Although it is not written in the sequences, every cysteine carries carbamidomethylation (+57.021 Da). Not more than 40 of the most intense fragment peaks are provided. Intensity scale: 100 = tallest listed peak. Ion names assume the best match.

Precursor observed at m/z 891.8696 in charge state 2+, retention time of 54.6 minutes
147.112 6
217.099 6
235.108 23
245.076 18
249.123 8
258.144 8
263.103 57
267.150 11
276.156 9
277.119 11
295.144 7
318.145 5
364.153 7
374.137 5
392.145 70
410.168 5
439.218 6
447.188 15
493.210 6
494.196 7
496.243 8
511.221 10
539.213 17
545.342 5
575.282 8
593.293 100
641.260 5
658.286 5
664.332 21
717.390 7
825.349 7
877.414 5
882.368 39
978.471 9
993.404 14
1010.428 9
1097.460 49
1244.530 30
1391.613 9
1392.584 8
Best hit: unidentified
Measured neutral mass: 1781.725 Da

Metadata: In terms of species, the sample is from Mus musculus. The study asks how loss of the intracellular protein disulphide isomerase ERp5 (Pdia6) affects platelet ER stress and secretion, using mice with a platelet-specific ERp5 knockout (Pf4Cre+/ERp5fl/fl) and wild-type controls. Platelet lysates and thrombin-activated releasates were profiled by label-free proteomics. The sample: genotype: wild type; material: platelet releasate; treatment: thrombin 0.5 U/ml; time: 5 min; sex: male. Enzyme used for proteolysis: trypsin. MS instrument: Q Exactive HF | fragmentation: HCD.